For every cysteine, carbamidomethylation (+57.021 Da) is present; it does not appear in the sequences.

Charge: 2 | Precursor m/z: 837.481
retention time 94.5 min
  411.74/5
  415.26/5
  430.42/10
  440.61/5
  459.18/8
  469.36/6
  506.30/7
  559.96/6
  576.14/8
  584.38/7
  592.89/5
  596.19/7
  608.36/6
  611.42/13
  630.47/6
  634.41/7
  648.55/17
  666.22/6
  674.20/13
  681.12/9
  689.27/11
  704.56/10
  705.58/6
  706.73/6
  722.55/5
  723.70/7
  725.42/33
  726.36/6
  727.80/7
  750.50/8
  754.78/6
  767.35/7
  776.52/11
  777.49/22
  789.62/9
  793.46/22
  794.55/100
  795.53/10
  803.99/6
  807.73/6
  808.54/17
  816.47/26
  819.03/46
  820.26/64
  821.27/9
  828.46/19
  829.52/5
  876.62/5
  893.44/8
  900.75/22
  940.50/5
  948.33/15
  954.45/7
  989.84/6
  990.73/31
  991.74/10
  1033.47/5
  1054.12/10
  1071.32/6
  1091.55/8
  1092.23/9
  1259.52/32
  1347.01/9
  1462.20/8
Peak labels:
893.44	y7
990.73	y8
1091.55	y9
1259.52	y11
630.47	y11²⁺
1347.01	y12
674.20	y12²⁺
415.26	b4
666.22	b7-H2O
828.46	prec-H2O²⁺
991.74	y8+i
First choice: LVDSPATPIWQLISK[Label:13C(6)]
Match confidence: tentative, 50%
Measured neutral mass: 1672.947 Da

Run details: organism=Mus musculus. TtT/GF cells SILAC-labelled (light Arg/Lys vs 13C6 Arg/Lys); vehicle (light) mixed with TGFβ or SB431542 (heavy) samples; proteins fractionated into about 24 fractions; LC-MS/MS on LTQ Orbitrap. The sample: strain: TtT/GF; material: cultured cells; silac mix: vehicle (light) and TGFβ (heavy); fraction: fraction 7. Enzymatic digestion was performed using trypsin. Instrument: LTQ Orbitrap. Fragment tolerance: 0.5 m/z.